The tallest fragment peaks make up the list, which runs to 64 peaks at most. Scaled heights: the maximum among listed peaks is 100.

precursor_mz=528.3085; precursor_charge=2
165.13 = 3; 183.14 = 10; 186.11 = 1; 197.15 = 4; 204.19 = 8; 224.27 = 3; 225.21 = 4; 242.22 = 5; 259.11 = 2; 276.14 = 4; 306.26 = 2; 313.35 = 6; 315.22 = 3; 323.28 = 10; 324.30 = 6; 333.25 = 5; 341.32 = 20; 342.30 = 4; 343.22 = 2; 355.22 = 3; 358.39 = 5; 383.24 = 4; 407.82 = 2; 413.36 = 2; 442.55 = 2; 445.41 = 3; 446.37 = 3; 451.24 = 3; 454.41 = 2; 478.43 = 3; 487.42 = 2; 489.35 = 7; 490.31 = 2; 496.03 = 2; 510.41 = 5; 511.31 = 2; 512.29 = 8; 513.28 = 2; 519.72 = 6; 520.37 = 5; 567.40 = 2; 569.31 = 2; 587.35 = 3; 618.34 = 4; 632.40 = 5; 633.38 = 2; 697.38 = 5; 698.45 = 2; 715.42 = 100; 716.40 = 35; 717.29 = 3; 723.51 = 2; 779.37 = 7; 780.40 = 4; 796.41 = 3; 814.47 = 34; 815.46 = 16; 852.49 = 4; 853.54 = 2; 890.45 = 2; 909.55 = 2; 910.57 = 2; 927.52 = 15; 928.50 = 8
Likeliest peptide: KLVPEGVEGK, 99%
Modifications: none | Elemental formula: C47H82N12O15 | Calculated mass: 1054.6023 Da | Share of listed intensity explained: 70% | Bond coverage: 7 of 9 | Neutral mass: 1054.602 Da
Annotation:
165.13 = 3 = ?; 183.14 = 10 = ?; 186.11 = 1 = ?; 197.15 = 4 = ?; 204.19 = 8 = y2; 224.27 = 3 = b2-18; 225.21 = 4 = b2-17; 242.22 = 5 = b2; 259.11 = 2 = ?; 276.14 = 4 = ?; 306.26 = 2 = ?; 313.35 = 6 = a3; 315.22 = 3 = y3-18; 323.28 = 10 = b3-18; 324.30 = 6 = ?; 333.25 = 5 = y3; 341.32 = 20 = b3; 342.30 = 4 = ?; 343.22 = 2 = ?; 355.22 = 3 = ?; 358.39 = 5 = ?; 383.24 = 4 = ?; 407.82 = 2 = ?; 413.36 = 2 = ?; 442.55 = 2 = ?; 445.41 = 3 = ?; 446.37 = 3 = ?; 451.24 = 3 = ?; 454.41 = 2 = ?; 478.43 = 3 = ?; 487.42 = 2 = ?; 489.35 = 7 = y5; 490.31 = 2 = y5 13C; 496.03 = 2 = ?; 510.41 = 5 = ?; 511.31 = 2 = ?; 512.29 = 8 = ?; 513.28 = 2 = ?; 519.72 = 6 = ?; 520.37 = 5 = ?; 567.40 = 2 = b5; 569.31 = 2 = ?; 587.35 = 3 = ?; 618.34 = 4 = y6; 632.40 = 5 = ?; 633.38 = 2 = ?; 697.38 = 5 = y7-18; 698.45 = 2 = ?; 715.42 = 100 = y7; 716.40 = 35 = y7 13C; 717.29 = 3 = ?; 723.51 = 2 = b7; 779.37 = 7 = ?; 780.40 = 4 = ?; 796.41 = 3 = y8-18; 814.47 = 34 = y8; 815.46 = 16 = y8 13C; 852.49 = 4 = b8; 853.54 = 2 = b8 13C; 890.45 = 2 = ?; 909.55 = 2 = ?; 910.57 = 2 = ?; 927.52 = 15 = y9; 928.50 = 8 = y9 13C

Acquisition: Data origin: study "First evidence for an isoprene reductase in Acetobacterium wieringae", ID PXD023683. Recorded for this sample: organism: enrichment culture (Acetobacterium wieringae and Comamonas sp.); material: cells; medium: H2/bicarbonate minimal medium; treatment: no isoprene; time: 10 days. The enzyme used for digestion was trypsin. The measurements used Orbitrap Fusion Lumos as the mass spectrometer and HCD for fragmentation. Expect fragment mass errors of up to 0.5 m/z.